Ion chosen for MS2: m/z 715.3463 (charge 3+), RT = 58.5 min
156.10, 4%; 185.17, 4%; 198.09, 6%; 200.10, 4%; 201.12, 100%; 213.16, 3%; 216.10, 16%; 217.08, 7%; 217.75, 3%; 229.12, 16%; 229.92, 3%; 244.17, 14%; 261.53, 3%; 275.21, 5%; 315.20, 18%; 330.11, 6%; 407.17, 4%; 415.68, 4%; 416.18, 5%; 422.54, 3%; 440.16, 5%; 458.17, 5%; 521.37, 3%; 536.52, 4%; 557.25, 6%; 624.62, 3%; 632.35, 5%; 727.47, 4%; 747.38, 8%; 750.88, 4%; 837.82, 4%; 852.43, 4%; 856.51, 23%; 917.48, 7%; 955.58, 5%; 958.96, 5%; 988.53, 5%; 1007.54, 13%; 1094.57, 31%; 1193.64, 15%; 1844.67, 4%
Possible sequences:
#1 DITDAQC[Carbamidomethyl]FVSFLDDEIKK 90%
Modifications: carbamidomethylation on C7
Organism: Toxoplasma gondii
Observed mass: 2143.017 Da
Peak annotations:
* 275.21 = y2+
* 632.35 = y5+
* 747.38 = y6+
* 1007.54 = y8+
* 1094.57 = y9+
* 1193.64 = y10+
* 750.88 = y12++
* 229.12 = b2+
* 201.12 = a2+
* 200.10 = internal AQ
* 217.08 = internal TD
* 407.17 = internal C[Carbamidomethyl]FV

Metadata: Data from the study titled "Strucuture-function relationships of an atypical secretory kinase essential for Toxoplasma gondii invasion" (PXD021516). The origin of the sample is Toxoplasma gondii GT1. The digestion used trypsin. Measurements were performed with Q Exactive Plus as the instrument.